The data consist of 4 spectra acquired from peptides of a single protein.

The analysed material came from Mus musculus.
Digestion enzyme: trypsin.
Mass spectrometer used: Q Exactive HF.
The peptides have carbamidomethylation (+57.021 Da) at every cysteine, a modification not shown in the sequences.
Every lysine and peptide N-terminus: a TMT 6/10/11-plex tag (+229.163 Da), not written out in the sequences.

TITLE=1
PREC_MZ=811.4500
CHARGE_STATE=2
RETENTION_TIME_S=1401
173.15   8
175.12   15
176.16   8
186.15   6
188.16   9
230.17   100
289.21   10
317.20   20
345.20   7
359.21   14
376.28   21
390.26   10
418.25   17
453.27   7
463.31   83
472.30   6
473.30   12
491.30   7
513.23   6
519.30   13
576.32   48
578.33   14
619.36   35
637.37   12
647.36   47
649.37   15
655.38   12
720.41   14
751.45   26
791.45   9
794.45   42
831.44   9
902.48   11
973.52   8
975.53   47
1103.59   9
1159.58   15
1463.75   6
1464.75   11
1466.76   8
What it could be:
* STTGAPSAAADSK (99%)
Explained peaks: 376.28: y1, 463.31: y2, 578.33: y3, 649.37: y4, 720.41: y5, 791.45: y6, 975.53: y8, 1103.59: y10, 317.20: b1, 418.25: b2, 519.30: b3, 576.32: b4, 647.36: b5, 831.44: b7, 902.48: b8, 973.52: b9, 1159.58: b11, 289.21: a1, 390.26: a2, 491.30: a3, 619.36: a5, 513.23: int(PSAAAD), 230.17: intact tag

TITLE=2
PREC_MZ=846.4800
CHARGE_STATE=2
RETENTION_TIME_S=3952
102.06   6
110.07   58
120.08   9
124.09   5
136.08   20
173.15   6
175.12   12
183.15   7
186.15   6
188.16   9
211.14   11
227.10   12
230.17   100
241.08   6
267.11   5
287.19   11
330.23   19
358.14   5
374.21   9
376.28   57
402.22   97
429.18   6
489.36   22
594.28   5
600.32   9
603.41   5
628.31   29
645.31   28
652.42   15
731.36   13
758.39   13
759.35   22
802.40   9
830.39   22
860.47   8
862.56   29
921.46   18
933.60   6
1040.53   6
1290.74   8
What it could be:
* GDPEMAPLYLK (99%)
Explained peaks: 376.28: y1, 489.36: y2, 652.42: y3, 862.56: y5, 933.60: y6, 1290.74: y9, 287.19: b1, 402.22: b2, 628.31: b4, 759.35: b5, 830.39: b6, 1040.53: b8, 600.32: a4, 731.36: a5, 802.40: a6, 183.15: int(PL-28), 211.14: int(PL), 227.10: int(PE), 358.14: int(PEM), 374.21: int(PLY), 429.18: int(PEMA), 102.06: E immonium, 136.08: Y immonium, 230.17: intact tag

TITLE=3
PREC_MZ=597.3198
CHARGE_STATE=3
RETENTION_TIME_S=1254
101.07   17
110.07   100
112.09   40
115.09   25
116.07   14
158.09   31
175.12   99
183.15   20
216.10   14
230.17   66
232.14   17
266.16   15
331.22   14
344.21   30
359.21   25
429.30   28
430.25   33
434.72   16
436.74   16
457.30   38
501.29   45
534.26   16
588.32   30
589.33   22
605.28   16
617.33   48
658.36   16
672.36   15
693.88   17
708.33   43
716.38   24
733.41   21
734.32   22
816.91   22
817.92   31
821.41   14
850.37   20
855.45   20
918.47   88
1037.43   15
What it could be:
* EAASQRPLSSSASNR (99%)
Explained peaks: 175.12: y1, 534.26: y5, 708.33: y7, 821.41: y8, 918.47: y9, 359.21: b1, 430.25: b2, 501.29: b3, 588.32: b4, 716.38: b5, 436.74: b6^2, 672.36: b11^2, 158.09: y1-17, 855.45: b6-17, 331.22: a1, 216.10: int(SQ), 101.07: Q immonium, 112.09: R-17 immonium, 230.17: intact tag

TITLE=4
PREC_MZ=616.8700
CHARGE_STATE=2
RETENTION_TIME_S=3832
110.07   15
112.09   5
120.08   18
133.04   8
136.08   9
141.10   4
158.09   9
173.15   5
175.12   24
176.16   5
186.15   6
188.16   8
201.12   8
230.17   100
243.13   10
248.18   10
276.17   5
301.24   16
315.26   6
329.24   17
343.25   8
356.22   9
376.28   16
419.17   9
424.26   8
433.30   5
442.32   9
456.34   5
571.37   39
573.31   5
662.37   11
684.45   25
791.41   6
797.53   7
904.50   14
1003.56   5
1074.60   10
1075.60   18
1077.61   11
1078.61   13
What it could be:
* VLELICTR (99%)
Explained peaks: 175.12: y1, 276.17: y2, 662.37: y5, 791.41: y6, 904.50: y7, 329.24: b1, 442.32: b2, 571.37: b3, 684.45: b4, 797.53: b5, 158.09: y1-17, 419.17: y3-17, 301.24: a1, 356.22: int(LEL), 112.09: R-17 immonium, 133.04: C(cam) immonium, 230.17: intact tag

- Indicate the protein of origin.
  E3 ubiquitin-protein ligase HECTD1 (Hectd1, Q69ZR2).